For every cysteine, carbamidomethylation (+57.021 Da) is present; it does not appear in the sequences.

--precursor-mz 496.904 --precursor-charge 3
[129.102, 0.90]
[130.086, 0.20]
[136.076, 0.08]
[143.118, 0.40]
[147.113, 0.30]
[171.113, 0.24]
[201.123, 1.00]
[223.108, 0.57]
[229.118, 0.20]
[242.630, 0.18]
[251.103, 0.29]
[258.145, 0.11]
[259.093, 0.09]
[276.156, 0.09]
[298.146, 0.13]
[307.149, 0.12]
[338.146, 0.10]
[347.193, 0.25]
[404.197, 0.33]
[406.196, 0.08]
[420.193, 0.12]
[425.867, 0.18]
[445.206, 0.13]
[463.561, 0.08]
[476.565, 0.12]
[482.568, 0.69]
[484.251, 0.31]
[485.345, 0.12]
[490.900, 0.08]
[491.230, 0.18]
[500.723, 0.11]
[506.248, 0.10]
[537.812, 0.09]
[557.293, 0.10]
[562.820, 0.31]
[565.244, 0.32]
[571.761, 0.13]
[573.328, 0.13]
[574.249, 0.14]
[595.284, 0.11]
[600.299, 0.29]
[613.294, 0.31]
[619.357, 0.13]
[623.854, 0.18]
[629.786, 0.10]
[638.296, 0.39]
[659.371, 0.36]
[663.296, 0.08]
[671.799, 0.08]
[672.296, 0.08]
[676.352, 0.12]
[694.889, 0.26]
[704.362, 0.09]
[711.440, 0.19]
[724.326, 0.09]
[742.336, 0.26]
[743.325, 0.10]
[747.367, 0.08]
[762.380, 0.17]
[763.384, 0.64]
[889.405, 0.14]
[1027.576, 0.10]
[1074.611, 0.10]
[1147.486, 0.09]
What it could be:
1. (+43.01)-GLKEEFEEHAEK [0.80]
2. something unlisted [0.20]
Neutral mass: 1487.690 Da
Identified fragments: 129.10 = y(1)-H2O+ | 638.30 = y(10)++ | 565.24 = y(9)-H2O++ | 484.25 = y(4)+ | 613.29 = y(5)+ | 147.11 = y(1)+ | 600.30 = b(5)+ | 742.34 = y(6)+ | 347.19 = y(3)+ | 130.09 = y(1)-NH3+ | 491.23 = p-NH3+++ | 242.63 = y(4)++ | 425.87 = y(10)+++ | 574.25 = y(9)++ | 889.41 = y(7)+ | 298.15 = y(5)-H2O++ | 571.76 = b(9)++ | 445.21 = y(7)++ | 307.15 = y(5)++ | 258.15 = y(2)-H2O+ | 500.72 = y(8)-H2O++ | 595.28 = y(5)-H2O+ | 629.79 = y(10)-NH3++ | 338.15 = int(EHA) | 724.33 = y(6)-H2O+ | 276.16 = y(2)+ | 1147.49 = y(9)+ | 490.90 = p-H2O+++ | 672.30 = b(11)++ 13C | 671.80 = b(11)++ | 463.56 = y(11)+++ | 747.37 = b(6)+

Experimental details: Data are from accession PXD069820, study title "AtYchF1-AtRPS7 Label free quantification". Source species: Arabidopsis thaliana. Protease: trypsin. The fragmentation method was HCD, and the measurements were made on Orbitrap Fusion Lumos.